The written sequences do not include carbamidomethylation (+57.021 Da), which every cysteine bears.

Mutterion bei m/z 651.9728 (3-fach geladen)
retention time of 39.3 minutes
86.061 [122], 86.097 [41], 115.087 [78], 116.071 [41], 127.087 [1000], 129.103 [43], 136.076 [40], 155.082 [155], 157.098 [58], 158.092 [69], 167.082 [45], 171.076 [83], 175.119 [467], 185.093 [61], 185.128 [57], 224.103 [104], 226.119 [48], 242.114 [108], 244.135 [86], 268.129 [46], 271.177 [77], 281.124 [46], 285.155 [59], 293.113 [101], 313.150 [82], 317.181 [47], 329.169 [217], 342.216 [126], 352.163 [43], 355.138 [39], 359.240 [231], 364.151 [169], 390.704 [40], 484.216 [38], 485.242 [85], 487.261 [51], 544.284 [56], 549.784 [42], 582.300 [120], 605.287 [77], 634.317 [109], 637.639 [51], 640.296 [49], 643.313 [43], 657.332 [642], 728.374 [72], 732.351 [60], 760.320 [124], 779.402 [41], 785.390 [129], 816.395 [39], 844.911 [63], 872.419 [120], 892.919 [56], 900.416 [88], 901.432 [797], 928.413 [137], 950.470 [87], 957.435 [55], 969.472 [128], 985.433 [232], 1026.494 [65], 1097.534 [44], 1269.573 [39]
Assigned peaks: 175.119: y1, 487.261: y5, 244.135: y5^2+, 544.284: y6, 657.332: y7, 329.169: y7^2+, 728.374: y8, 785.390: y9, 872.419: y10, 969.472: y11, 485.242: y11^2+, 1026.494: y12, 1097.534: y13, 760.320: b8, 928.413: b10, 985.433: b11, 158.092: y1-17, 732.351: y17-18^2+, 293.113: b6-17^2+, 484.216: b11-18^2+, 900.416: a10, 957.435: a11, 224.103: internal-GPS-18, 226.119: internal-GPA, 242.114: internal-GPS, 268.129: internal-P[+15.9949]GP, 313.150: internal-AGPS
Candidate: SGDRGETGPAGPSGAP[+15.9949]GPAGSR
Confidence in the match: fairly confident, 90%
Mods: oxidation on P16; Precursor error: +1.5 ppm; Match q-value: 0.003; Measured neutral mass: 1952.897 Da; Order not fixed by the main ion series: S1-G8, P18-S21

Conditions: The study tests a low-invasive bone sampling method using dermatological skin tape-discs, compared with bag, eraser, swab, buffer and destructive sampling, for collagen-based taxonomic identification of archaeological and paleontological bones. Bone micro-powder is digested and analysed by MALDI FTICR MS and LC-MS/MS. Sample details: material: bone. The protease used was trypsin. MS used: Q Exactive Plus.